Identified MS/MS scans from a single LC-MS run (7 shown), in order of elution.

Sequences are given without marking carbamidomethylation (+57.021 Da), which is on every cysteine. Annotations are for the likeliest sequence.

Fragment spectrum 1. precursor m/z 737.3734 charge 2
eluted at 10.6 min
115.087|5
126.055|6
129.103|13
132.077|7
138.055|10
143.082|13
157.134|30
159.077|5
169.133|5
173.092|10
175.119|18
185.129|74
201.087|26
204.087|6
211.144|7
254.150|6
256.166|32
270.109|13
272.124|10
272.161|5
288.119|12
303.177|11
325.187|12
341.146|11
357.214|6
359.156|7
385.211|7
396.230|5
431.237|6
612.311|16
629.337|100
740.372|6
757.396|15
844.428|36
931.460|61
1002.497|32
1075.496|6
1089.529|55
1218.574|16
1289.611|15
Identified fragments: 115.087 is int. AA-CO | 143.082 is int. AA | 157.134 is a2 | 159.077 is int. SA | 173.092 is int. AE-CO | 175.119 is y1 | 185.129 is b2 | 201.087 is int. AE | 256.166 is b3 | 270.109 is int. AES-H2O | 272.124 is int. AAE | 288.119 is int. AES | 303.177 is y2 | 357.214 is a4 | 359.156 is int. AAES | 385.211 is b4 | 431.237 is y3 | 629.337 is y5 | 740.372 is y6-NH3 | 757.396 is y6 | 844.428 is y7 | 931.460 is y8 | 1002.497 is y9 | 1089.529 is y10 | 1218.574 is y11 | 1289.611 is y12
Best hit: LAAESASSQPTQQR (prob. 99%)

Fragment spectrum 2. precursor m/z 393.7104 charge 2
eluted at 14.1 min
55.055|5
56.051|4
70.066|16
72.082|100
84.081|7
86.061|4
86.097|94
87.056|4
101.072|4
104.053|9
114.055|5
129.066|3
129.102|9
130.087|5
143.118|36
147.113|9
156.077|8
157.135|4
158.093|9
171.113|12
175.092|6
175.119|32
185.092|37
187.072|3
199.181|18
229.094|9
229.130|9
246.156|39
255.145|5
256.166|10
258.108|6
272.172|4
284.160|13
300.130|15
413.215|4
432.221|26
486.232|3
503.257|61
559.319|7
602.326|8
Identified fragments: 72.082 is imm. V | 86.061 is a1 | 101.072 is int. AG-CO | 114.055 is b1 | 129.066 is int. AG | 143.118 is int. AV-CO | 158.093 is y1-NH3 | 171.113 is int. AV | 175.119 is y1 | 185.092 is b2 | 187.072 is int. GE | 229.130 is y2-NH3 | 246.156 is y2 | 256.166 is a3 | 258.108 is int. AGE | 284.160 is b3 | 432.221 is y4 | 486.232 is y5-NH3 | 503.257 is y5 | 602.326 is y6
Best hit: [Acetyl]-AAVAGEAR (prob. 99%)

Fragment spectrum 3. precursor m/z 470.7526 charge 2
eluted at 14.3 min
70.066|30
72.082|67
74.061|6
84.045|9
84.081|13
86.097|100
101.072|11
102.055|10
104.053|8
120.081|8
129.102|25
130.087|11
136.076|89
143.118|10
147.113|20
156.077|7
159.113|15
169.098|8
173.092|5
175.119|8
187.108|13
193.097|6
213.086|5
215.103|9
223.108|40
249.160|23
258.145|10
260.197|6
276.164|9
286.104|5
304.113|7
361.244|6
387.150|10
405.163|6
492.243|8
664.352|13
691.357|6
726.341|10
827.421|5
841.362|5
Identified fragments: 74.061 is imm. T | 84.045 is imm. E-H2O | 84.081 is imm. K-NH3 | 86.097 is imm. L/I | 102.055 is imm. E | 129.102 is y1-H2O | 130.087 is y1-NH3 | 136.076 is imm. Y | 147.113 is y1 | 249.160 is a2 | 260.197 is y2 | 286.104 is int. SSE-H2O | 304.113 is int. SSE | 361.244 is y3 | 405.163 is int. SSET | 664.352 is y6 | 827.421 is y7
Best hit: IYSSETIK (prob. 99%)

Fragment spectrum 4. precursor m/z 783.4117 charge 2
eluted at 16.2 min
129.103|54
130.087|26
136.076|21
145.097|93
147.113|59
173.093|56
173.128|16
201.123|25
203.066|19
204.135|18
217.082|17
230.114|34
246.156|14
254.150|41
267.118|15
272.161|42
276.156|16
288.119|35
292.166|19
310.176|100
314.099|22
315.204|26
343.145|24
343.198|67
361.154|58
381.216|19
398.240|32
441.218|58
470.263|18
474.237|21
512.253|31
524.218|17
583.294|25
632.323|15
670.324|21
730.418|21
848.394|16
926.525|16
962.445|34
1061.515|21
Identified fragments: 129.103 is y1-H2O | 130.087 is y1-NH3 | 147.113 is y1 | 173.128 is a2 | 201.123 is b2 | 204.135 is y2 | 730.418 is y8 | 926.525 is y10
Best hit: TVQSHSPVPVSATAGK (prob. 90%)
Probably co-isolated: TADSEVNTDQDIEK, 2+, precursor 782.85. Ions: 173.093 is b2 | 276.156 is y2 | 288.119 is b3 | 632.323 is y5 | 962.445 is y8 | 1061.515 is y9

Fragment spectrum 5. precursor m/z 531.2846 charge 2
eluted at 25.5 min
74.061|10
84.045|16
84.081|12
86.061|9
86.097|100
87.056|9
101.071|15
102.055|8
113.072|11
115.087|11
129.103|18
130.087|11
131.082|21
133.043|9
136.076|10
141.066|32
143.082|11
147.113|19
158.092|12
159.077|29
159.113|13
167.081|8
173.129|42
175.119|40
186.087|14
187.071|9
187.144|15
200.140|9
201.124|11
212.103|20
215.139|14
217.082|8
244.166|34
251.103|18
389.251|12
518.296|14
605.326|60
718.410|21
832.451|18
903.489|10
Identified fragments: 74.061 is imm. T | 84.045 is imm. E-H2O | 86.097 is imm. L/I | 87.056 is imm. N | 102.055 is imm. E | 131.082 is a2 | 141.066 is b2-H2O | 158.092 is y1-NH3 | 159.077 is b2 | 173.129 is int. LS-CO | 175.119 is y1 | 186.087 is int. AN | 187.144 is int. TL-CO | 201.124 is int. LS | 212.103 is b3-H2O | 215.139 is int. TL | 217.082 is int. SE | 389.251 is y3 | 518.296 is y4 | 605.326 is y5 | 718.410 is y6 | 832.451 is y7 | 903.489 is y8
Best hit: GTANLSETLR (prob. 99%)

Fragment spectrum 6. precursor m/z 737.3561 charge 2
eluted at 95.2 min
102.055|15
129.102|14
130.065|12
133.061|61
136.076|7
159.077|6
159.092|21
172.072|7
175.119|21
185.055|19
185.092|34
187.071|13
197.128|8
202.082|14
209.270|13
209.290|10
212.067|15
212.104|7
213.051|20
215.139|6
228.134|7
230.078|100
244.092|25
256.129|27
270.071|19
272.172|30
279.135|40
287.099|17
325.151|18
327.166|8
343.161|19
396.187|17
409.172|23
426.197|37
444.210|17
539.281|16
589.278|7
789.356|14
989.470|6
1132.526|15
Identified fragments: 102.055 is imm. E | 175.119 is y1 | 185.092 is b2 | 228.134 is a3 | 256.129 is b3 | 272.172 is y2 | 325.151 is b4-H2O | 343.161 is b4 | 396.187 is b5-H2O | 589.278 is y5 | 789.356 is y7 | 989.470 is y9
Best hit: [Acetyl]-AAASAATVAEGMEPR (prob. 99%)

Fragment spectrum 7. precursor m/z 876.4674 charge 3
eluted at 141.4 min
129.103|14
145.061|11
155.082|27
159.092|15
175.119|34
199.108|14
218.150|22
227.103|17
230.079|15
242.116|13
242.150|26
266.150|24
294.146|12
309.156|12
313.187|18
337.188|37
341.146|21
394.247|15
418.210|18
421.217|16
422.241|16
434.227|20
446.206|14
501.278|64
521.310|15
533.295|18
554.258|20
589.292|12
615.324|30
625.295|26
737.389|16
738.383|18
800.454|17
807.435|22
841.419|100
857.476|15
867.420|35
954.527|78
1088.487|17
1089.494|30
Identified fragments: 129.103 is y1-H2O | 218.150 is y2 | 242.116 is int. PSG | 242.150 is b2 | 266.150 is int. PPA | 309.156 is int. PGPG | 313.187 is b3 | 337.188 is int. PPAA | 422.241 is int. PGPGL | 434.227 is y4 | 521.310 is int. PGPGLV | 533.295 is y5 | 554.258 is int. PPSGSQ | 800.454 is y8 | 807.435 is b9 | 857.476 is y9 | 954.527 is y10
Best hit: LQAASPPAAPPSGSQALEPGPGLVTDAK (prob. 90%)

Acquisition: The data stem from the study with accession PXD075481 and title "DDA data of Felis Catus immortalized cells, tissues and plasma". The sample comes from Felis catus. Recorded for this sample: material: brain tissue; health: healthy. Digested with trypsin. Spectra were recorded on Q Exactive HF using HCD fragmentation.